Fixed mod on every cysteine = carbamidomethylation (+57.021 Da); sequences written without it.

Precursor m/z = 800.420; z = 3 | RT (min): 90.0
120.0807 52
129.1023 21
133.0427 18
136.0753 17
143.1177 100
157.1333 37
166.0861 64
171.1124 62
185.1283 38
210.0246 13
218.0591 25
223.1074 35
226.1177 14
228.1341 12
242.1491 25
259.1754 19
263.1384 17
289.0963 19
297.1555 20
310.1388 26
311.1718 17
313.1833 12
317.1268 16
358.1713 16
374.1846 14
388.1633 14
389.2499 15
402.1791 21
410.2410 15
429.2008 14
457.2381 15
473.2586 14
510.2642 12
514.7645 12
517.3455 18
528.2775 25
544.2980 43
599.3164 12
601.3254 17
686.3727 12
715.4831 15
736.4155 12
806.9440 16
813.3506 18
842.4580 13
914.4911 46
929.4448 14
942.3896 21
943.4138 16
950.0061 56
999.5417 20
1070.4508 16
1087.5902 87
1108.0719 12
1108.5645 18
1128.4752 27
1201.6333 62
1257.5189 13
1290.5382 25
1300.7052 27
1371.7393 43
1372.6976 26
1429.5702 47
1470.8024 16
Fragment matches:
133.0427 imm C(cam)
143.1177 internal VA-CO
157.1333 a_2
171.1124 internal VA
185.1283 b_2
218.0591 internal GC
228.1341 internal VAG
242.1491 b_3
259.1754 y_4(2+)
289.0963 internal AGC
311.1718 internal VNP
317.1268 internal GCV
374.1846 a_4
388.1633 internal AGCV
389.2499 y_3
402.1791 b_4
517.3455 y_4
544.2980 y_9(2+)
601.3254 y_10(2+)
686.3727 y_12(2+)
715.4831 y_6
806.9440 y_15(2+)
842.4580 y_16(2+)
914.4911 y_18(2+)
929.4448 b_11
950.0061 y_19(2+)
999.5417 y_20(2+)
1087.5902 y_9
1108.0719 y_22(2+)
1108.5645 y_22(2+) isotope
1201.6333 y_10
1300.7052 y_11
1371.7393 y_12
1470.8024 y_13
Candidates, best first:
* LAGCVAGSAAAVAVNPCDVVKTRL	firm, 99%
PTMs: only the fixed ones
Calculated monoisotopic mass: 2398.2461 Da
Matched intensity: 61%
Backbone bonds with an ion: 15 of 23
Species: Homo sapiens
Order taken from the database: L1-A2, G7-S8, P16-D18, T22-L24

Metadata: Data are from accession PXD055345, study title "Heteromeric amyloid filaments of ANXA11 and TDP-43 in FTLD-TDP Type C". This one is from Homo sapiens. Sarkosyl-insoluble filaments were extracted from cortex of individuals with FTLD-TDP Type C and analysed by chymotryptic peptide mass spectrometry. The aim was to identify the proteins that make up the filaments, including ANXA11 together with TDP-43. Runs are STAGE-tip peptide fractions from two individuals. The sample: material: prefrontal cortex, sarkosyl-insoluble filament extract; clinical group: FTLD-TDP type C; extract: sarkosyl-insoluble, chymotrypsin digest; fraction: 2. The protease used was chymotrypsin. MS2 spectra: HCD, acquired on Q Exactive Plus.